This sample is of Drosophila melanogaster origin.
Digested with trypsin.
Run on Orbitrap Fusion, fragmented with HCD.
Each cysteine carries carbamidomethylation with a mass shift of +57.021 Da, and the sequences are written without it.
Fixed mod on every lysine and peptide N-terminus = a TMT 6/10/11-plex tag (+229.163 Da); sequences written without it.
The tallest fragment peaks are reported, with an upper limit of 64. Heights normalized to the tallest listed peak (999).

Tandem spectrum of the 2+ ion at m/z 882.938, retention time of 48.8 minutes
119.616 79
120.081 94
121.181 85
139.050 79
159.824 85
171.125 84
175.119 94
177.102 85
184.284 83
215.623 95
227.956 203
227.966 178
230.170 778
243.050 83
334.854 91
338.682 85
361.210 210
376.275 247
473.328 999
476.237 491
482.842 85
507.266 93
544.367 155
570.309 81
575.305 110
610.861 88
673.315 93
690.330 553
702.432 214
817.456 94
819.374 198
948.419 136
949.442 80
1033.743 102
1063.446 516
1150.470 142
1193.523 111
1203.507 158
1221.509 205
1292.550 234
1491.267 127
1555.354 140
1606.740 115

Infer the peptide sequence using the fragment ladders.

The precursor ion at m/z 882.938 carries charge 2+, so its neutral mass is 1763.861 Da.

Here is the y series, read from the C-terminus and starting from water plus a proton (19.018):
y1 376.275: +357.257 = K(+229.16)
y2 473.328: +97.053 = P
y3 544.367: +71.039 = A
y5 702.432: +158.065 = tentatively A + S, or G + T, order unknown
y6 817.456: +115.024 = D
Last y ion to MH+: 947.41 = residues not identified by this step

The b ladder begins at 1.007 (a proton) and is read from the N-terminus:
b1 361.210: +360.203 = M with the terminal +229.16
b2 476.237: +115.027 = D
b3 575.305: +99.068 = V
b4 690.330: +115.025 = D
b5 819.374: +129.044 = E
b6 948.419: +129.045 = E
b7 1063.446: +115.027 = D
b8 1150.470: +87.024 = S
b9 1221.509: +71.039 = A
b10 1292.550: +71.041 = A
End of the b ladder to MH+ - H2O: 454.31 = tentatively K(+229.16) + P, order unknown

The spectrum is assigned to MDVDEEDSAAPK, calculated mass 1763.865 Da.

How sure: 99%
Assigned peaks:
376.275	y1
473.328	y2
544.367	y3
702.432	y5
817.456	y6
361.210	b1
476.237	b2
575.305	b3
690.330	b4
819.374	b5
948.419	b6
1063.446	b7
1150.470	b8
1221.509	b9
1292.550	b10
1203.507	b9-H2O
1193.523	a9
230.170	cleaved tag